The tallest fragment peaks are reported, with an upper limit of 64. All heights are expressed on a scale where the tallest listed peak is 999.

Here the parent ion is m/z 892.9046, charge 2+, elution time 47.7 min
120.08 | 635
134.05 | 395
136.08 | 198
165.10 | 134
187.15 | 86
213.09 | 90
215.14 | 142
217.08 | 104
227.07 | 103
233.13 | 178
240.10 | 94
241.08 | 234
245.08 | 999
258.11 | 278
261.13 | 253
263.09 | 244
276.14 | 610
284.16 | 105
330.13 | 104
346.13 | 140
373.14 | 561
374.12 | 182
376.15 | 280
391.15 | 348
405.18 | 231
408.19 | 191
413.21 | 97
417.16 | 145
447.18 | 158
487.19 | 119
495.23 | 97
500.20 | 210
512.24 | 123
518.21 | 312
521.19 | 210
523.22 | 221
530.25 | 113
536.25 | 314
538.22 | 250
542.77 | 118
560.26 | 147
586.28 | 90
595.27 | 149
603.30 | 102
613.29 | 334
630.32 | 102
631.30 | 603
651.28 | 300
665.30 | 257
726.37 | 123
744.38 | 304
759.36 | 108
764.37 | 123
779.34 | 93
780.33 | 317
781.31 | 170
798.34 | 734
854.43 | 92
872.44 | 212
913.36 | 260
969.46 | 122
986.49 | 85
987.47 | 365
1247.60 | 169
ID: ITSEQ(+0.98)ALQDPYFQED
Probability: 0.99
Not ruled out: none
Modifications: deamidation on Q5; Formula: C78H113N17O31; Theoretical neutral mass: 1783.7788 Da; Share of listed intensity explained: 82%; Residues whose order the peaks leave open: I1-T2, S3-Q5, P10-Y11
Peak assignments:
y1: 134.05
y2: 263.09
y3: 391.15
y4: 538.22
y6: 798.34
y7: 913.36
b2: 215.14
b5: 560.26
b6: 631.30
b7: 744.38
b8: 872.44
b9: 987.47
b11: 1247.60
y2-H2O: 245.08
y3-H2O: 373.14
y3-NH3: 374.12
y4-NH3: 521.19
y6-H2O: 780.33
y6-NH3: 781.31
b3-H2O: 284.16
b4-H2O: 413.21
b6-H2O: 613.29
b7-H2O: 726.37
b8-H2O: 854.43
b9-H2O: 969.46
a2: 187.15
a6: 603.30
int(DP): 213.09
int(SE): 217.08
int(PY-CO): 233.13
int(QE-H2O): 240.10
int(QE): 258.11
int(PY): 261.13
int(FQ): 276.14
int(EQ(+0.98)A): 330.13
int(SEQ(+0.98)): 346.13
int(DPY): 376.15
int(FQE): 405.18
int(PYF): 408.19
int(SEQ(+0.98)A): 417.16
int(TSEQ(+0.98)): 447.18
int(DPYF): 523.22
int(PYFQ): 536.25
int(PYFQE): 665.30
Imm-F: 120.08
Imm-Y: 136.08

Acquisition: The sample was sourced from Homo sapiens. The data were collected using HCD fragmentation.